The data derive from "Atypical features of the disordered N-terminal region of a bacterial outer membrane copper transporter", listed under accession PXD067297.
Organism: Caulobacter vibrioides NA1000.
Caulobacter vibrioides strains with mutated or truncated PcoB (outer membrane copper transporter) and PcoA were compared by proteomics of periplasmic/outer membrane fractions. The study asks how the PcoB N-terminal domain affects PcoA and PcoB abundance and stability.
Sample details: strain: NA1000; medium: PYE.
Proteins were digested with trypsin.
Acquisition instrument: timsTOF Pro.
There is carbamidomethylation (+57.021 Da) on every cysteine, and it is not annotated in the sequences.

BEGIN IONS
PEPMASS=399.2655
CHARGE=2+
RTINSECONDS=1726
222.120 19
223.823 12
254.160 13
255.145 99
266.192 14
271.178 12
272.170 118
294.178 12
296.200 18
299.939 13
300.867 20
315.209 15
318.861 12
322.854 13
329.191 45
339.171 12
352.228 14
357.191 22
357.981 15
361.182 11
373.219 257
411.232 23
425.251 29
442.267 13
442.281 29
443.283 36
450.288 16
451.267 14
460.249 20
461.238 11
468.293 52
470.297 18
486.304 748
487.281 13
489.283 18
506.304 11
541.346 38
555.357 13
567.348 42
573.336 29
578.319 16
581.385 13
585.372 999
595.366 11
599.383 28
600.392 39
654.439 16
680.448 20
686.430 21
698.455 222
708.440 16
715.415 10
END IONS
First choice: VLVLTPR (almost certain)
Molecular formula: C37H68N10O9 | Monoisotopic mass: 796.5171 Da | Intensity explained: 75% | Bond coverage: 5 of 6 | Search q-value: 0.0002 | Source protein: propionyl-CoA carboxylase (CCNA_02261, A0A0H3CA85) | Location: 577-583 | Taxon: Caulobacter vibrioides | Precursor neutral mass: 796.516 Da | Stretches of unproven order: P6-R7
Assignments: 272.17 y2 | 373.22 y3 | 486.30 y4 | 585.37 y5 | 698.46 y6 | 254.16 y2-H2O | 255.15 y2-NH3 | 468.29 y4-H2O | 680.45 y6-H2O